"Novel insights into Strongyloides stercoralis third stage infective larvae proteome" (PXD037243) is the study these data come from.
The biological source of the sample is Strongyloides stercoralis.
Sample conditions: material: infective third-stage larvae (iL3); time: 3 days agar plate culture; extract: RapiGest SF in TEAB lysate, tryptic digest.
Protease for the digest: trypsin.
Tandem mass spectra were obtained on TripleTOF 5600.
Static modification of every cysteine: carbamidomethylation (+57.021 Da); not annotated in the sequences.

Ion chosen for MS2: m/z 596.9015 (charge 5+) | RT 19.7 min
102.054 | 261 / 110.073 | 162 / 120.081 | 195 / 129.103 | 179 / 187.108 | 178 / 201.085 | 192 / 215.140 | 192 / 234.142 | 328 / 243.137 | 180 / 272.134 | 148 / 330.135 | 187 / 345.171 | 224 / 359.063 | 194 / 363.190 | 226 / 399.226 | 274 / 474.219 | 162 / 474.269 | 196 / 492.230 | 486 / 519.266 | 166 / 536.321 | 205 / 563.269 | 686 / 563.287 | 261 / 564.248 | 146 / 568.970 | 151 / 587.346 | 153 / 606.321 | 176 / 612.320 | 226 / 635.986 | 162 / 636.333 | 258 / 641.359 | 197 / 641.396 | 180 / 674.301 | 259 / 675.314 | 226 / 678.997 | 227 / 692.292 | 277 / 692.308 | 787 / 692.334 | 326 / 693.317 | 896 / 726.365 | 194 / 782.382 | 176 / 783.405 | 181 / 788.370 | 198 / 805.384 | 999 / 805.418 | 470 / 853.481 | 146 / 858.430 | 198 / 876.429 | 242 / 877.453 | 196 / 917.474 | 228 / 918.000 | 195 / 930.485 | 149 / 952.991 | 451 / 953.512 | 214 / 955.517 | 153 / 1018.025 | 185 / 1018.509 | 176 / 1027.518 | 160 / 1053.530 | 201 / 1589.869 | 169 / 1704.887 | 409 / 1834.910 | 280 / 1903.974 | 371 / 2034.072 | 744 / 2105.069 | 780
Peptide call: RLEIEKEELQHALDEAEAALEAEESK
Certainty: secure
Modifications: none | Calculated mass: 2979.4673 Da | Mass error: +1.3 ppm | Matched intensity: 45% | Backbone bonds with an ion: 13 of 25 | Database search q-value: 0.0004 | Observed mass: 2979.471 Da | Residues whose order the peaks leave open: R1-E5, K6-H11, A12-L13, E17-A18, S25-K26
Assignments: 805.384 y7 | 692.308 y6 | 2105.069 b18 | 563.269 y5 | 492.230 y4 | 952.991 b16++ | 1704.887 b14 | 234.142 y2 | 102.054 immonium E | 674.301 y6-H2O | 876.429 y8 | 917.474 b15++ | 363.190 y3 | 345.171 y3-H2O | 788.370 y15++ | 858.430 y8-H2O | 641.359 b5 | 201.085 internal EA | 129.103 y1-H2O | 1589.869 b13 | 474.219 y4-H2O | 110.073 immonium H | 568.970 b14+++